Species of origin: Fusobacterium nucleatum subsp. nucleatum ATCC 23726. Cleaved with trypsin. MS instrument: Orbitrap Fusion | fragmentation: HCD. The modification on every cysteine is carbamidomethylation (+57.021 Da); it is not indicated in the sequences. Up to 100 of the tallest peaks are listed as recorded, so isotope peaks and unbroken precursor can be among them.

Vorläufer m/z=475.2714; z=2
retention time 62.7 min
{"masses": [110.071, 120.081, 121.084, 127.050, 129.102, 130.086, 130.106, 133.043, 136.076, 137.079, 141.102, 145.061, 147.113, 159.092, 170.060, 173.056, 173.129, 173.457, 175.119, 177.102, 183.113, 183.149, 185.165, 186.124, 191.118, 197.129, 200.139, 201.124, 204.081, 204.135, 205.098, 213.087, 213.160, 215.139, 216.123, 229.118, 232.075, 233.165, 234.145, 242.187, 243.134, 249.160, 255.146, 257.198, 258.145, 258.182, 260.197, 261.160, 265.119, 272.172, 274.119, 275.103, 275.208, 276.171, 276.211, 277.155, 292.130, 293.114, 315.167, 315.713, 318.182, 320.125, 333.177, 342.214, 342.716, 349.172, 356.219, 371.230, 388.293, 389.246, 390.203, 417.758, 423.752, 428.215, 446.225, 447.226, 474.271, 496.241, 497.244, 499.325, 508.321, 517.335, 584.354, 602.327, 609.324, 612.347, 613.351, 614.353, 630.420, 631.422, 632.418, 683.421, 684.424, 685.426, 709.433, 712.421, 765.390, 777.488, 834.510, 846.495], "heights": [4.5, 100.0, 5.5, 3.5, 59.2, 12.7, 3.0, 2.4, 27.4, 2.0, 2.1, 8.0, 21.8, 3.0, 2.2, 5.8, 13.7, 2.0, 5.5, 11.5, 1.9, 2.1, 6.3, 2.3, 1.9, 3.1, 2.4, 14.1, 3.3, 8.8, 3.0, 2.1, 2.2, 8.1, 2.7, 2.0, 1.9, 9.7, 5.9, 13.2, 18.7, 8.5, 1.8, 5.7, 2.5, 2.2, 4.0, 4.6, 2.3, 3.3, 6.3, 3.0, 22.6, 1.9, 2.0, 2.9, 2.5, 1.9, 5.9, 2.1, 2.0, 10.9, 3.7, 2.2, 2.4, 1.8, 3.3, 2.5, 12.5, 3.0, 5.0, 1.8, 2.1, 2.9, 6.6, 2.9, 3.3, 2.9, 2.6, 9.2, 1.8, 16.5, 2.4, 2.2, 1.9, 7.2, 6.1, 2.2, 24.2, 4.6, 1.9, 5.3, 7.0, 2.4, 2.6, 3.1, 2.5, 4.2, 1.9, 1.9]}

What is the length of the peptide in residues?
It contains 8 residues.

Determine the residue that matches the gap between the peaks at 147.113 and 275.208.
Gap of 128.095 observed, consistent with residue mass 128.095 for lysine (K).

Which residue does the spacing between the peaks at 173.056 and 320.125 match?
That is a gap of 147.069, so it matches phenylalanine (F) (residue mass 147.068).

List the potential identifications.
* DGFLEIKK, 99%

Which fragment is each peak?
* 120.081 = imm F
* 129.102 = y1-H2O
* 630.420 = y5
* 275.208 = y2
* 147.113 = y1
* 517.335 = y4
* 130.086 = y1-NH3
* 388.293 = y3
* 320.125 = b3
* 499.325 = y4-H2O
* 145.061 = a2
* 173.056 = b2
* 257.198 = y2-H2O
* 121.084 = imm F 13C
* 390.203 = int FLE
* 631.422 = y5 13C
* 777.488 = y6
* 356.219 = int LEI
* 130.106 = y1-H2O 13C
* 389.246 = y6²⁺
* 447.226 = int GFLE
* 292.130 = a3
* 371.230 = int EIK
* 258.182 = y2-NH3
* 315.713 = y5²⁺
* 276.211 = y2 13C
* 318.182 = int GFL
* 834.510 = y7
* 417.758 = y7²⁺

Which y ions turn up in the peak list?
y1, y2, y3, y4, y5, y6 and y7.

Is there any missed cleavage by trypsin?
1 (after K7).

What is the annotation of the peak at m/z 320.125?
Assignment for m/z 320.125: b3, i.e. the first 3 residues (DGF), charge 1+.